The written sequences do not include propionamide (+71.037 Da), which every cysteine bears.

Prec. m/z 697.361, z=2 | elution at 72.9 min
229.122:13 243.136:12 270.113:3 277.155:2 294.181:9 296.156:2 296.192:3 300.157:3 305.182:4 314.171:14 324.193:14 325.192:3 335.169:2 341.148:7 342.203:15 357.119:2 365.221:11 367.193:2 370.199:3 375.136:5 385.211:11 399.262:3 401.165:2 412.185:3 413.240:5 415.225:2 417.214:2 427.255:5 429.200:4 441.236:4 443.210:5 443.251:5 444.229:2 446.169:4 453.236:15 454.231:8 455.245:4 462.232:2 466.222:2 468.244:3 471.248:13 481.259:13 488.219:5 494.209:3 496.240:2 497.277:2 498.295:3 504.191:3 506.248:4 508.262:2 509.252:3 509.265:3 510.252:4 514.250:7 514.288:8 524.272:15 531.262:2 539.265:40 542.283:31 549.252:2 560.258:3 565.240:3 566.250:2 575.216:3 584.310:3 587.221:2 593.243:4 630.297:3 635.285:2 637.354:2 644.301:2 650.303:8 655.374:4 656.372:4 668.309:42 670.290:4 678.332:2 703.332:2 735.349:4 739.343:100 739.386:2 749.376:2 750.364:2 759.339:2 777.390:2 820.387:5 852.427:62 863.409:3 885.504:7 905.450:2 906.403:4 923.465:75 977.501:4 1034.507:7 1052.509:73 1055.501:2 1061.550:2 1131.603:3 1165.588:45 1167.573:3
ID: EVIEAIAECAFK
Chance of being right: 99%
Also possible: nothing close
Theoretical neutral mass: 1392.6959 Da
Explained intensity: 75%
Bond coverage: 9 of 11
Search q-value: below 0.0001
Protein match: 1-phosphatidylinositol 4,5-bisphosphate phosphodiesterase beta-1 (PLCB1, Q9NQ66)
Position in protein: 390-401
Species: Homo sapiens
Measured neutral mass: 1392.707 Da
Explained peaks: 229.122: b2; 243.136: int IE; 277.155: y2-17; 294.181: y2; 314.171: int IEA; 324.193: b3-18; 342.203: b3; 365.221: y3; 375.136: int AEC; 385.211: int EAIA; 413.240: int VIEA; 427.255: int IEAI; 443.251: a4; 446.169: int AECA; 453.236: b4-18; 462.232: y8^2; 471.248: b4; 488.219: int IAEC; 514.288: a5; 524.272: b5-18; 539.265: y4; 542.283: b5; 637.354: b6-18; 650.303: y5-18; 655.374: b6; 668.309: y5; 739.343: y6; 852.427: y7; 905.450: y8-18; 923.465: y8; 1034.507: y9-18; 1052.509: y9; 1165.588: y10

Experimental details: Species sampled: Homo sapiens. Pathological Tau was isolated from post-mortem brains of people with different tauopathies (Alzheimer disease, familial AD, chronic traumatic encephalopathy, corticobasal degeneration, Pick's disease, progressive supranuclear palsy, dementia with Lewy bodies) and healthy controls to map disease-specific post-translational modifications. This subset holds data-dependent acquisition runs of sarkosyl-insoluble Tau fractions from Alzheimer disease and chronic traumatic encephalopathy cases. Cleaved with trypsin. Recorded on timsTOF Pro.